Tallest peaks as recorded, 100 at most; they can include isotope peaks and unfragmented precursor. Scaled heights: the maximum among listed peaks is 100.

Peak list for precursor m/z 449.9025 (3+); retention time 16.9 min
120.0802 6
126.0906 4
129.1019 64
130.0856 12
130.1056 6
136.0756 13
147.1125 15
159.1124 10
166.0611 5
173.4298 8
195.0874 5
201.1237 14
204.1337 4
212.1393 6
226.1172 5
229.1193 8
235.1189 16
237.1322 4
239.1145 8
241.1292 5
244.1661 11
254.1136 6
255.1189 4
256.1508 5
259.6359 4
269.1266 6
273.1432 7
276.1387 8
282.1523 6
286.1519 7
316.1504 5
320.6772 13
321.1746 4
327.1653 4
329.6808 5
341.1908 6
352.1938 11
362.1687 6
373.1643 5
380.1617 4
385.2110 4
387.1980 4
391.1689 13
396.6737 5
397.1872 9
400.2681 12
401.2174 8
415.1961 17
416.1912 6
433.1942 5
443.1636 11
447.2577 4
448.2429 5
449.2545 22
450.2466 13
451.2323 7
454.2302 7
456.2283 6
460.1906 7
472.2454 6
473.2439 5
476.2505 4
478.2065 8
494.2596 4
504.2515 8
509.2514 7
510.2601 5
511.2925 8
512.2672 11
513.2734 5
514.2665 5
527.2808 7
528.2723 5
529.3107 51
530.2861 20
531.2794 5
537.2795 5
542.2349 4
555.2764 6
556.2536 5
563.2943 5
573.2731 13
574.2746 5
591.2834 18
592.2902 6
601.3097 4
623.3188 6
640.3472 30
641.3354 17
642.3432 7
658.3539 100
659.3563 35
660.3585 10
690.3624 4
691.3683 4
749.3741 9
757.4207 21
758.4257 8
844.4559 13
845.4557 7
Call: M[Oxidation]KDLSVEERPK
Probability: 99%
Modifications: oxidation on M1 | Formula: C56H98N16O20S | Precursor mass error: -0.5 ppm | Matched intensity: 57% | Order not fixed by the main ion series: M1-K2
Fragment assignments: 129.10 -> y1-H2O, 130.09 -> y1-NH3, 130.11 -> y1-H2O M+1, 147.11 -> y1, 201.12 -> int. LS, 212.14 -> b2-CH4SO, 229.12 -> int. DL, 244.17 -> y2, 256.15 -> y4-H2O²⁺, 276.14 -> b2, 286.15 -> int. ER, 316.15 -> int. DLS, 320.68 -> y5-H2O²⁺, 327.17 -> b3-CH4SO, 329.68 -> y5²⁺, 391.17 -> b3, 397.19 -> int. EER-H2O, 400.27 -> y3, 415.20 -> int. EER, 504.25 -> b4, 514.27 -> int. VEER, 527.28 -> b5-CH4SO, 528.27 -> y9-NH3²⁺, 529.31 -> y4, 573.27 -> b5-H2O, 574.27 -> b5-H2O M+1, 591.28 -> b5, 592.29 -> b5 M+1, 640.35 -> y5-H2O, 658.35 -> y5, 659.36 -> y5 M+1, 660.36 -> y5 M+2, 757.42 -> y6, 758.43 -> y6 M+1, 844.46 -> y7, 845.46 -> y7 M+1

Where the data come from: The origin of the sample is Fusobacterium nucleatum subsp. nucleatum ATCC 23726. Sample conditions: strain: ATCC 23726. Cleavage enzyme: trypsin. The mass spectrometer used was Orbitrap Fusion, with HCD as the fragmentation method.